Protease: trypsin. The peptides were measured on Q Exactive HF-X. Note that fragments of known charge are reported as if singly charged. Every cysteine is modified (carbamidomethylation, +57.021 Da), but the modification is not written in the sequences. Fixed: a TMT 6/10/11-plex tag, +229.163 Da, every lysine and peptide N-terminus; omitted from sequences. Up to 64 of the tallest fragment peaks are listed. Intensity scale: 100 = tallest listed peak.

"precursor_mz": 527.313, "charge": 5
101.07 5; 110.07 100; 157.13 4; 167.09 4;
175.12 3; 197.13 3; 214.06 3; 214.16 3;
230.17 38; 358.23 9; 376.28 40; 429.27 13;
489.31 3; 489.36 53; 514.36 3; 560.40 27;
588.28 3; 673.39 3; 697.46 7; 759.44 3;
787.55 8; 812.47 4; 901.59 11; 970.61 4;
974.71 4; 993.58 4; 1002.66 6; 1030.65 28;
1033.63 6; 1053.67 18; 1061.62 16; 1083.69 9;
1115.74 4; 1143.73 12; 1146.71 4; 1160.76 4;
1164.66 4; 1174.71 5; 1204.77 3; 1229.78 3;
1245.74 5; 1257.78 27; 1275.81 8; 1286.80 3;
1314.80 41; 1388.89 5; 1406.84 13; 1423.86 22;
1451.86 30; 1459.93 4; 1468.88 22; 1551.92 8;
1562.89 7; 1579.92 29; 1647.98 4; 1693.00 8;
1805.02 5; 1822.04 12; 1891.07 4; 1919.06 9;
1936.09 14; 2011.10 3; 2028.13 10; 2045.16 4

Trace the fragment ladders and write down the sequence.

The precursor ion at m/z 527.313 carries charge 5+, so its neutral mass is 2631.529 Da.

y series, C-terminal residue first, counted from water plus a proton (19.018):
y1 376.28: +357.26 = K(+229.16)
y2 489.36: +113.08 = L/I
y3 560.40: +71.04 = A
y4 697.46: +137.06 = H
Mass difference, last y ion to MH+: 1935.08 = residues not identified by this step

The b series goes from the N-terminus, and its starting value is a proton (1.007):
b1 358.23: +357.22 = Q with the terminal +229.16
b2 429.27: +71.04 = A
b4 673.39: +244.12 = maybe F + P, or L/I + M; order not shown
b5 1030.65: +357.26 = K(+229.16)
b6 1143.73: +113.08 = L/I
b7 1257.78: +114.05 = N
b8 1314.80: +57.02 = G
b9 1451.86: +137.06 = H
b10 1579.92: +128.06 = Q
b11 1693.00: +113.08 = L/I
b12 1822.04: +129.04 = E
b13 1936.09: +114.05 = N

These singly charged ions give only part of the sequence: QA[244.12]KLNGHQLENHALK. Read L as L or I.

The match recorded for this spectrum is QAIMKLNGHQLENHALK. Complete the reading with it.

IM weighs 244.125, for the gap of 244.12.
The whole peptide comes to 2631.525 Da, against 2631.529 measured.

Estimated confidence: secure
Annotated peaks: 376.28 is y1; 489.36 is y2; 560.40 is y3; 697.46 is y4; 358.23 is b1; 429.27 is b2; 673.39 is b4; 1030.65 is b5; 1143.73 is b6; 1257.78 is b7; 1314.80 is b8; 1451.86 is b9; 1579.92 is b10; 1693.00 is b11; 1822.04 is b12; 1936.09 is b13; 1164.66 is y8-NH3; 1562.89 is b10-NH3; 1805.02 is b12-NH3; 1919.06 is b13-NH3; 514.36 is a3; 1002.66 is a5; 1115.74 is a6; 1229.78 is a7; 1286.80 is a8; 1423.86 is a9; 1551.92 is a10; 489.31 is int. MK; 101.07 is imm Q; 110.07 is imm H; 230.17 is intact tag